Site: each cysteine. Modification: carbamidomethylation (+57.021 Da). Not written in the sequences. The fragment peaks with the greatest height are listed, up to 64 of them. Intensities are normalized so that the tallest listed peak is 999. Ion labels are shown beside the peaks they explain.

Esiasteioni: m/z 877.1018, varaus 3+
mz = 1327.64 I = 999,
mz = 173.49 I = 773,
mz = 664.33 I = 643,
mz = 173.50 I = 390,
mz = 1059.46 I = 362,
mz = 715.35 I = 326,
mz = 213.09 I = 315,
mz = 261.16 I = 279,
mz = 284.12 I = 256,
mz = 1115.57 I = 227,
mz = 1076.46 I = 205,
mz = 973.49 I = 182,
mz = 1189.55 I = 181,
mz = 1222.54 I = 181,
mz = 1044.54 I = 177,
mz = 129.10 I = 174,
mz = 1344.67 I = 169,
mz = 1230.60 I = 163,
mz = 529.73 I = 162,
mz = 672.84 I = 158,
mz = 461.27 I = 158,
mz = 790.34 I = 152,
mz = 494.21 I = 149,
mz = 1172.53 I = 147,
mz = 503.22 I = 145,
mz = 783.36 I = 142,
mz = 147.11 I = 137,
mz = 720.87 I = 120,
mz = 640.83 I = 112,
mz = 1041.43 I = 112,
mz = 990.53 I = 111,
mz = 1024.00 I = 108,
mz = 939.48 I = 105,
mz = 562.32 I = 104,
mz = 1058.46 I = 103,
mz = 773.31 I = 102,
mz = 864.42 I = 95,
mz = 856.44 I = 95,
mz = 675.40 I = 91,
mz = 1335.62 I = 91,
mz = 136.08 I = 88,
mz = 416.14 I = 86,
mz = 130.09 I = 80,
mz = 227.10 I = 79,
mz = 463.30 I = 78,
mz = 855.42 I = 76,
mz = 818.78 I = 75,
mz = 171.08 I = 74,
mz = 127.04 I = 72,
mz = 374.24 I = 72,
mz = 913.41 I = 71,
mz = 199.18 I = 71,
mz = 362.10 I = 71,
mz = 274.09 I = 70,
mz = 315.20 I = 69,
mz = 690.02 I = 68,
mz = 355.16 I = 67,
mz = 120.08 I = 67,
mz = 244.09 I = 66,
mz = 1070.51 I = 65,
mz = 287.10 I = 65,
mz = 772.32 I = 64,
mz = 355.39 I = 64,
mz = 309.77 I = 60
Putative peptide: unknown
Observed mass: 2628.284 Da

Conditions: The digestion used trypsin. The fragmentation method was HCD, and the measurements were made on Orbitrap Fusion.